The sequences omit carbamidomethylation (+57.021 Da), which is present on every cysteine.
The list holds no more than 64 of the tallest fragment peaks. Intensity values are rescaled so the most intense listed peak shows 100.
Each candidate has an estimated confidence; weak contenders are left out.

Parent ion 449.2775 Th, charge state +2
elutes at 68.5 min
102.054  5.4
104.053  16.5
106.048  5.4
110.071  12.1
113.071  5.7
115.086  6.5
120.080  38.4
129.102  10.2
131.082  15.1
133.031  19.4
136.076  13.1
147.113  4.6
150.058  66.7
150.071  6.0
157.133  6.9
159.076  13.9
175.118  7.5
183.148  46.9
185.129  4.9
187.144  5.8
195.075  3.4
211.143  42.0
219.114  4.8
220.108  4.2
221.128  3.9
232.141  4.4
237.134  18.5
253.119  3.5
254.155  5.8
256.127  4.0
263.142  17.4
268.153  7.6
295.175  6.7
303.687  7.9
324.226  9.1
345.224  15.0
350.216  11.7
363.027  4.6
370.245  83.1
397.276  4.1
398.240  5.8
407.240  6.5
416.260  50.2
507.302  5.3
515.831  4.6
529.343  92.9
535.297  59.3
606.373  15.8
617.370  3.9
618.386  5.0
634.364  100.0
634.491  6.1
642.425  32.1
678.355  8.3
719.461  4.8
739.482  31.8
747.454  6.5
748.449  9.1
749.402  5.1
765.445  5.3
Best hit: ASPLLAIGR
Assignment confidence: 99%
Mods: none | Formula: C40H72N12O11 | Theoretical neutral mass: 896.5444 Da | Matched intensity: 35% | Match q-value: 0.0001 | Observed mass: 896.540 Da | Order taken from the database: A1-S2
Marked peaks:
102.054  5.4 "none"
104.053  16.5 "none"
106.048  5.4 "none"
110.071  12.1 "none"
113.071  5.7 "none"
115.086  6.5 "none"
120.080  38.4 "none"
129.102  10.2 "none"
131.082  15.1 "a2"
133.031  19.4 "none"
136.076  13.1 "none"
147.113  4.6 "none"
150.058  66.7 "none"
150.071  6.0 "none"
157.133  6.9 "none"
159.076  13.9 "b2"
175.118  7.5 "y1"
183.148  46.9 "none"
185.129  4.9 "none"
187.144  5.8 "none"
195.075  3.4 "none"
211.143  42.0 "none"
219.114  4.8 "none"
220.108  4.2 "none"
221.128  3.9 "none"
232.141  4.4 "y2"
237.134  18.5 "none"
253.119  3.5 "none"
254.155  5.8 "none"
256.127  4.0 "b3"
263.142  17.4 "none"
268.153  7.6 "none"
295.175  6.7 "none"
303.687  7.9 "none"
324.226  9.1 "int(PLL)"
345.224  15.0 "y3"
350.216  11.7 "none"
363.027  4.6 "none"
370.245  83.1 "y7++"
397.276  4.1 "none"
398.240  5.8 "none"
407.240  6.5 "none"
416.260  50.2 "y4"
507.302  5.3 "none"
515.831  4.6 "none"
529.343  92.9 "y5"
535.297  59.3 "none"
606.373  15.8 "none"
617.370  3.9 "none"
618.386  5.0 "none"
634.364  100.0 "none"
634.491  6.1 "none"
642.425  32.1 "y6"
678.355  8.3 "none"
719.461  4.8 "none"
739.482  31.8 "y7"
747.454  6.5 "none"
748.449  9.1 "none"
749.402  5.1 "none"
765.445  5.3 "none"

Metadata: Organism(s): Cricetulus griseus. The sample: strain: CHO-K1 (monoclonal antibody producing); material: cells; medium: SFM-II; treatment: temperature shift to 31 °C. enzyme=trypsin. MS instrument: Orbitrap Eclipse | fragmentation: HCD.